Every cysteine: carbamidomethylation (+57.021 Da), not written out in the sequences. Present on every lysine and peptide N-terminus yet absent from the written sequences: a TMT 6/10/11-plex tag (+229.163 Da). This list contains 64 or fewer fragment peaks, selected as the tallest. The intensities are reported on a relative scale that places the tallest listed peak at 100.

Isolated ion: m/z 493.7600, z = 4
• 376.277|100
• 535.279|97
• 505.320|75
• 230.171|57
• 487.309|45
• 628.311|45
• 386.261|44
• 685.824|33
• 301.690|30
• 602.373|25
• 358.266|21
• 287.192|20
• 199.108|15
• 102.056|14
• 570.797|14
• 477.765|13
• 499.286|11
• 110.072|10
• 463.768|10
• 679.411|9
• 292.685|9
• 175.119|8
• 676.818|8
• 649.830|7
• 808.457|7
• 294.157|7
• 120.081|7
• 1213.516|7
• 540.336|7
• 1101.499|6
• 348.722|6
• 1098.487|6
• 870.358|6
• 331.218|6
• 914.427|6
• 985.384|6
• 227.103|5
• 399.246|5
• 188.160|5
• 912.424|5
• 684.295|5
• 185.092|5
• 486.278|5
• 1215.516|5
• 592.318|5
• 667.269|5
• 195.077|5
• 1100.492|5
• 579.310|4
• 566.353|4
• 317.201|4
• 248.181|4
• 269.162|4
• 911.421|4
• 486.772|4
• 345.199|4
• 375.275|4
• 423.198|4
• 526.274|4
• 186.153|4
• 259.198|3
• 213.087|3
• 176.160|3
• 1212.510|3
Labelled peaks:
m/z 376.277: y1
m/z 505.320: y2
m/z 602.373: y3
m/z 301.690: y3²⁺
m/z 287.192: b1
m/z 386.261: b2
m/z 540.336: b4
m/z 348.722: b5²⁺
m/z 477.765: b7²⁺
m/z 535.279: b8²⁺
m/z 570.797: b9²⁺
m/z 628.311: b10²⁺
m/z 685.824: b11²⁺
m/z 487.309: y2-H2O
m/z 292.685: y3-H2O²⁺
m/z 679.411: b5-NH3
m/z 808.457: b6-NH3
m/z 526.274: b8-H2O²⁺
m/z 676.818: b11-H2O²⁺
m/z 259.198: a1
m/z 358.266: a2
m/z 185.092: DP-CO internal
m/z 199.108: PE-CO internal
m/z 213.087: DP internal
m/z 227.103: PE internal
m/z 684.295: PGREED internal
m/z 102.056: immonium E
m/z 230.171: intact tag
Match: GVPGREEDADDPEK
Match confidence: confident
Modifications: only the fixed ones; Elemental formula: C77[13C]8H136N20[15N]2O31; Theoretical neutral mass: 1970.9951 Da; Precursor mass error: +8.0 ppm; Explained intensity: 79%; Organism: Mus musculus

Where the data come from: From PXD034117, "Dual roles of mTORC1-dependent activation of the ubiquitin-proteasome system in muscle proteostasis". The specimen is from Mus musculus. Conditions of this sample: material: skeletal muscle. The proteins were cleaved with trypsin. Spectra were acquired on Q Exactive HF.